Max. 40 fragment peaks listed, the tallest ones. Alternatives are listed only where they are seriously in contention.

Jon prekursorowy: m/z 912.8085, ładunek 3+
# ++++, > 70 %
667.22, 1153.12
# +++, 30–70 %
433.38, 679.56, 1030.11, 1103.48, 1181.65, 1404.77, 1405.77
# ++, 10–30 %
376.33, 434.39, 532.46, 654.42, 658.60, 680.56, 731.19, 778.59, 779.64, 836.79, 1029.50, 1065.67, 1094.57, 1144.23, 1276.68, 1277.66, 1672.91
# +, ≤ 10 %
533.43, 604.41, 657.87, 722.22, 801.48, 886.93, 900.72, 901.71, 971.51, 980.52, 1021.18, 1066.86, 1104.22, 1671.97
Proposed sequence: YGGPPPDSVYSGVQPGIGTEVFVGK[+229.1629]
Conf.: high, 90%
Modifications: a TMT 6/10/11-plex tag on K25
Molecular formula: C123[13C]4H191N28[15N]O38
Calculated monoisotopic mass: 2735.4009 Da
Error: +1.0 ppm
Cleavages seen: 8 of 24
Observed mass: 2735.404 Da
Residues whose order the peaks leave open: Y1-V13, P15-I17, G18-E20
Fragment annotation: 376.33 is y(1)+; 433.38 is y(2)+; 434.39 is y(2)+ M+1; 532.46 is y(3)+; 667.22 is y(11)++; 679.56 is y(4)+; 680.56 is y(4)+ M+1; 722.22 is y(12)-H2O++; 731.19 is y(12)++; 778.59 is y(5)+; 836.79 is b(17)++; 1029.50 is b(21)++; 1065.67 is y(8)+; 1066.86 is y(8)+ M+1; 1103.48 is b(22)++; 1276.68 is b(13)+; 1404.77 is b(14)+; 1671.97 is b(17)+

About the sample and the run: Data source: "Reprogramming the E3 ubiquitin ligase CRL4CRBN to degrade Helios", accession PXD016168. Source species: Homo sapiens. The sample: run type: fraction series; strain: Jurkat; material: cells; health: T-cell acute lymphoblastic leukemia cell line; time: 4 hours; tmt channels: vehicle (DMSO) x3, ALV1 1 µM, ALV2 1 µM; fraction: 18. Cleavage enzyme: trypsin. Peptides were fragmented with CID and the spectra were recorded on Orbitrap Fusion Lumos. Fragment m/z values are accurate only to about 0.5.